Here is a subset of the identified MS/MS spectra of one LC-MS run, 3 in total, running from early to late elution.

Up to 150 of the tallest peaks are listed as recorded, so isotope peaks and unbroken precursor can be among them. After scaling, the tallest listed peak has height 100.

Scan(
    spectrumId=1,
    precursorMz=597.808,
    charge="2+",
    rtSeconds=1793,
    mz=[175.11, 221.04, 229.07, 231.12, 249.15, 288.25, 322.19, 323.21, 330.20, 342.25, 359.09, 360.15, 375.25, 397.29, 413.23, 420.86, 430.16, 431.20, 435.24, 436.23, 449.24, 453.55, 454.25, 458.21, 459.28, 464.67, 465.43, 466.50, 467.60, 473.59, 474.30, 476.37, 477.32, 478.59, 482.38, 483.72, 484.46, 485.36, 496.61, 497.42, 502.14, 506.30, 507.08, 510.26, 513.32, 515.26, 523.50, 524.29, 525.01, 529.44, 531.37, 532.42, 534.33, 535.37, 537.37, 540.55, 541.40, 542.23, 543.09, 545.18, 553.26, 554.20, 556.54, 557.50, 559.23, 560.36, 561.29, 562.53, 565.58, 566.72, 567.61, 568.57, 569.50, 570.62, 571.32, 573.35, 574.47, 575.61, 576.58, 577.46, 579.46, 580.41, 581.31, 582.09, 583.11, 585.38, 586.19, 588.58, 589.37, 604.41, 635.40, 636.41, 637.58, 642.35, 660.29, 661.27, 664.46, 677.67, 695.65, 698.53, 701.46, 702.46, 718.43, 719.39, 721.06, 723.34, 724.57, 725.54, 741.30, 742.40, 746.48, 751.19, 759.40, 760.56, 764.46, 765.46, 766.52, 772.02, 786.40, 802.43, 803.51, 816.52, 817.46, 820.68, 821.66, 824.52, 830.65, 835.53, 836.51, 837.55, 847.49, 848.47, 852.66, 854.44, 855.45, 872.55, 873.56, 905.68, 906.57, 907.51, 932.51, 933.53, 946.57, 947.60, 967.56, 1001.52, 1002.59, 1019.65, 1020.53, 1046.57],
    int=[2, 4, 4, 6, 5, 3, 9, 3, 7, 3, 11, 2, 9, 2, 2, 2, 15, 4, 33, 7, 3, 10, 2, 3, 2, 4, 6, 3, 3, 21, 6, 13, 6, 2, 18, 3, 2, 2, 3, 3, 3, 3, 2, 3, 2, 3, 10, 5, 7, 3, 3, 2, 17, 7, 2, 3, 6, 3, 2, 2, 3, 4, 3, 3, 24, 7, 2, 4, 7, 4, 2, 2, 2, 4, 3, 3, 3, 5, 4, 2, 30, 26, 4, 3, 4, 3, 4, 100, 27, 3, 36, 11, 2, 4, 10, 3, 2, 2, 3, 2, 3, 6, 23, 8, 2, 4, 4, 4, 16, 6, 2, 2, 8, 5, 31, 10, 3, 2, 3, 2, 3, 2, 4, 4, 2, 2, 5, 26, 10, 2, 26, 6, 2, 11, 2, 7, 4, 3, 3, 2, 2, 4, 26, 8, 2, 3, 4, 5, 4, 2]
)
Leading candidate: FTVENQTSIR 99%
Peak annotations:
p-H2O++ 588.58
y_8 946.57
y_7 847.49
y_6 718.43
y_4 476.37
y_3 375.25
y_8 iso1 947.60
b_3-H2O 330.20
y_7 iso1 848.47
b_2 249.15
b_9-H2O 1002.59
b_5-H2O 573.35
y_5 604.41
y_2 288.25
y_1 175.11
b_7-H2O 802.43

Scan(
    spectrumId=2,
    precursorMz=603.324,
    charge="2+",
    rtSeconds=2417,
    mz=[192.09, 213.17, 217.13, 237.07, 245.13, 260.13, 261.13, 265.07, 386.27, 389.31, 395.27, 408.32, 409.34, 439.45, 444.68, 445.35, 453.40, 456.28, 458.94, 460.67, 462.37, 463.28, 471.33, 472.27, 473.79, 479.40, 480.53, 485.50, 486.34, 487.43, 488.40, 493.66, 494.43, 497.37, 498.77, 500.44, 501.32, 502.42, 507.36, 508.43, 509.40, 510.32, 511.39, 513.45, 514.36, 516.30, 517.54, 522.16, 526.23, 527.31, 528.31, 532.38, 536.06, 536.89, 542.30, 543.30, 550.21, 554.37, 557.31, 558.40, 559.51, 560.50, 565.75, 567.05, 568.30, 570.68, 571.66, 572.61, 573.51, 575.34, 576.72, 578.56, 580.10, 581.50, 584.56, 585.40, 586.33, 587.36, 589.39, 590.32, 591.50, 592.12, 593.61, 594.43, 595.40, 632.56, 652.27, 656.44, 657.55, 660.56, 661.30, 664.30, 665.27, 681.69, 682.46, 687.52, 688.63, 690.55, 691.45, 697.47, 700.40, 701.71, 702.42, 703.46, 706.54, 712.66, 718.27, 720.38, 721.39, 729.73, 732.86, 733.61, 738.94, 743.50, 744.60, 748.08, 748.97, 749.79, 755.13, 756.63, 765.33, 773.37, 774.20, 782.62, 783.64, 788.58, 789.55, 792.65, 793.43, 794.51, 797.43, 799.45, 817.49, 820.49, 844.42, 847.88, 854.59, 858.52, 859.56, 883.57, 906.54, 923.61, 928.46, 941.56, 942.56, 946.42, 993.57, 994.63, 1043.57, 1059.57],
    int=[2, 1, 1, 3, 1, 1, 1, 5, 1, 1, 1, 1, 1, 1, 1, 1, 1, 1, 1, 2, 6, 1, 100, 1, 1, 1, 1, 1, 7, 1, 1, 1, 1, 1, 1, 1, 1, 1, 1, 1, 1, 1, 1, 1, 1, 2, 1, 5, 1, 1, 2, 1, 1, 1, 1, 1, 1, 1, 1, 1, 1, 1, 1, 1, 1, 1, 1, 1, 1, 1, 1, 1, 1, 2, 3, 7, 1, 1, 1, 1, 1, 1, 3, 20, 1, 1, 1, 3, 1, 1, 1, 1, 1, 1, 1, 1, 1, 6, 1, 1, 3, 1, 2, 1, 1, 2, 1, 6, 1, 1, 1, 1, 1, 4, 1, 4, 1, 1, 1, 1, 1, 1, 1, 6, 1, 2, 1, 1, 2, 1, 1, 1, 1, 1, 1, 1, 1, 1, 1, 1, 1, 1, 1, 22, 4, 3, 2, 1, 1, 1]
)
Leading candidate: YTPTSGIPELK 99%
Peak annotations:
y_9++ 471.33
y_9 941.56
p-H2O++ 594.43
y_4 486.34
b_7 720.38
y_9-H2O++ 462.37
b_2 265.07
y_9 iso1 942.56
y_7 743.50
y_6 656.44
a_2 237.07
b_9 946.42
b_7 iso1 721.39
y_4 iso1 487.43
y_7 iso1 744.60
y_6 iso1 657.55

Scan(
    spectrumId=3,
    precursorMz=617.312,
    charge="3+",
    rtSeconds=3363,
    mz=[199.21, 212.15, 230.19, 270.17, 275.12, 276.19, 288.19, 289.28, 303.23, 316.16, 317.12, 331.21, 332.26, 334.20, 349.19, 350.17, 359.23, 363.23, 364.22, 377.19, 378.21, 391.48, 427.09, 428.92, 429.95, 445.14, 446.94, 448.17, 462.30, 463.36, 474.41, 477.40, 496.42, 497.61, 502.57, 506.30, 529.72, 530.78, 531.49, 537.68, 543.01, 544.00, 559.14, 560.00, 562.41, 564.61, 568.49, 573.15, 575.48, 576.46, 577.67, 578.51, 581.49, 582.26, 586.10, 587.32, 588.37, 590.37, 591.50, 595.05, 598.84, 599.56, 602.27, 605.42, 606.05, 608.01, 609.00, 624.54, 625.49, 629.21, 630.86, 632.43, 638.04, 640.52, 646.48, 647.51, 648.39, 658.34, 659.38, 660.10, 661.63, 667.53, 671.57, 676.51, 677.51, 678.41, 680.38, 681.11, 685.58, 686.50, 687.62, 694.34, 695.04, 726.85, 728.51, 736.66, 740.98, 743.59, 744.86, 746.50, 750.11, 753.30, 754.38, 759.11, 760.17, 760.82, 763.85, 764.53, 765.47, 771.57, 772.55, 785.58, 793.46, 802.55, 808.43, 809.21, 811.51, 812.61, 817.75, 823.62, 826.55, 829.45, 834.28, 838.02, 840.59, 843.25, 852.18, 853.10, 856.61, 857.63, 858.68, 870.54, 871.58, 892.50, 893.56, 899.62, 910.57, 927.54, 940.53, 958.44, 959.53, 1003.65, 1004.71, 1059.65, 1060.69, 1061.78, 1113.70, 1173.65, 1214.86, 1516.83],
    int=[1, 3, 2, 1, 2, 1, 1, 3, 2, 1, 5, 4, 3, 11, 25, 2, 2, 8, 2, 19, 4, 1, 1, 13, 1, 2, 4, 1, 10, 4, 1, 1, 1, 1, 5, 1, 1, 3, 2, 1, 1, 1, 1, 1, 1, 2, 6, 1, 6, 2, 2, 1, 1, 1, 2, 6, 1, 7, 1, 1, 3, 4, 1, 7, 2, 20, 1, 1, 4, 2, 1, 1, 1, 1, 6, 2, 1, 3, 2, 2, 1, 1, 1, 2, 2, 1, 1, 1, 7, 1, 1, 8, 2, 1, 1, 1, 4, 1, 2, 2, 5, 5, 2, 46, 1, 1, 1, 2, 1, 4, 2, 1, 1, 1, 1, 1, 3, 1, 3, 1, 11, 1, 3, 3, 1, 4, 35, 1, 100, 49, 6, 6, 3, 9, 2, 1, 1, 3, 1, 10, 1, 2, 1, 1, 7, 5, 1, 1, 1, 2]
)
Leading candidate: VVYDISSKPPSTIEWE 99%
Peak annotations:
b_14++ 759.11
b_15++ 852.18
y_14++ 826.55
y_2 334.20
y_8 958.44
b_8 892.50
b_13++ 694.34
b_5 590.37
b_8++ 446.94
y_13++ 744.86
y_3-H2O 445.14
b_8 iso1 893.56
y_8 iso1 959.53
b_5 iso1 591.50

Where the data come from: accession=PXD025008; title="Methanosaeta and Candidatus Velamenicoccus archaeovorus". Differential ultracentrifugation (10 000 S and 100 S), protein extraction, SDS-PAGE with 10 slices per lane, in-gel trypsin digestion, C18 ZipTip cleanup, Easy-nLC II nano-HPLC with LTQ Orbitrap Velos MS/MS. Sample details: run type: fraction series; organism: Methanosaeta and Candidatus Velamenicoccus archaeovorus (enrichment culture); material: cells; medium: methanogenic medium with limonene as carbon source; extract: 10 000 S pellet (10kS cells); fraction: gel slice 01. Enzymatic digestion was performed using trypsin. The measurements used LTQ Orbitrap Velos as the mass spectrometer and CID for fragmentation. Fragment tolerance: 0.5 m/z.